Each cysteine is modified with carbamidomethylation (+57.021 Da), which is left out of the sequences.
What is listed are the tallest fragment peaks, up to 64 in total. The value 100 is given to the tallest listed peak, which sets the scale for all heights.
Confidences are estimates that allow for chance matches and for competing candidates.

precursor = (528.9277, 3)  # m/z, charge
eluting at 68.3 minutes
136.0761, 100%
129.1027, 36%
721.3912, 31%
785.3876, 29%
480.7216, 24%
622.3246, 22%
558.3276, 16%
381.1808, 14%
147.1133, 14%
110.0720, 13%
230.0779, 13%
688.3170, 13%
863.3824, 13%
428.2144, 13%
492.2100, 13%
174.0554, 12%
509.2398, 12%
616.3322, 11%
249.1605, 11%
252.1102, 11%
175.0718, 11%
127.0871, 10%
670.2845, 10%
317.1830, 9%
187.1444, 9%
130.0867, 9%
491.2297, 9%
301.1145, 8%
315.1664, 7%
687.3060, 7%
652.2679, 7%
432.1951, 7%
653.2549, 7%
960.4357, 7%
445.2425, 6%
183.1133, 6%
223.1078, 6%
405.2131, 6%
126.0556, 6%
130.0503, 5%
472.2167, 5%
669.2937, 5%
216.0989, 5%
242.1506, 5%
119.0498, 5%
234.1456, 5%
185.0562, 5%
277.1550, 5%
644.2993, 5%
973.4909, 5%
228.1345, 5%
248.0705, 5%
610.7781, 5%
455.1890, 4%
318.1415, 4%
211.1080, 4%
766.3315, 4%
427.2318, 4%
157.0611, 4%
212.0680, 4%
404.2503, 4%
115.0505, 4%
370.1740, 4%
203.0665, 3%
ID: NDAK[Carbamyl]NTLYLQM[Oxidation]SK, high
PTMs: carbamylation on K4 and oxidation on M11; Molecular formula: C66H109N19O24S; Cleavages seen: 10 of 12; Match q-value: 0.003; Neutral mass: 1583.761 Da; Order not shown by the fragments: N1-D2, N5-T6
Assigned peaks:
136.0761, 100% <imm. Y>
129.1027, 36% <y1-H2O>
721.3912, 31% <y6-CH4SO>
785.3876, 29% <y6>
480.7216, 24% <n/a>
622.3246, 22% <y5>
558.3276, 16% <y5-CH4SO>
381.1808, 14% <y3>
147.1133, 14% <y1>
110.0720, 13% <n/a>
230.0779, 13% <b2>
688.3170, 13% <n/a>
863.3824, 13% <n/a>
428.2144, 13% <n/a>
492.2100, 13% <y4-NH3>
174.0554, 12% <n/a>
509.2398, 12% <y4>
616.3322, 11% <n/a>
249.1605, 11% <internal LY-CO>
252.1102, 11% <n/a>
175.0718, 11% <n/a>
127.0871, 10% <n/a>
670.2845, 10% <b6-NH3>
317.1830, 9% <y3-CH4SO>
187.1444, 9% <n/a>
130.0867, 9% <y1-NH3>
491.2297, 9% <y4-H2O>
301.1145, 8% <b3>
315.1664, 7% <n/a>
687.3060, 7% <b6>
652.2679, 7% <n/a>
432.1951, 7% <n/a>
653.2549, 7% <n/a>
960.4357, 7% <n/a>
445.2425, 6% <y4-CH4SO>
183.1133, 6% <n/a>
223.1078, 6% <n/a>
405.2131, 6% <internal YLQ>
126.0556, 6% <n/a>
130.0503, 5% <n/a>
472.2167, 5% <b4>
669.2937, 5% <b6-H2O>
216.0989, 5% <internal NT>
242.1506, 5% <internal LQ>
119.0498, 5% <n/a>
234.1456, 5% <y2>
185.0562, 5% <n/a>
277.1550, 5% <internal LY>
644.2993, 5% <n/a>
973.4909, 5% <n/a>
228.1345, 5% <n/a>
248.0705, 5% <n/a>
610.7781, 5% <n/a>
455.1890, 4% <b4-NH3>
318.1415, 4% <n/a>
211.1080, 4% <n/a>
766.3315, 4% <n/a>
427.2318, 4% <n/a>
157.0611, 4% <n/a>
212.0680, 4% <b2-H2O>
404.2503, 4% <n/a>
115.0505, 4% <n/a>
370.1740, 4% <n/a>
203.0665, 3% <n/a>

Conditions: The sample was digested using trypsin. Fragment spectra were generated by HCD and measured on Q Exactive HF.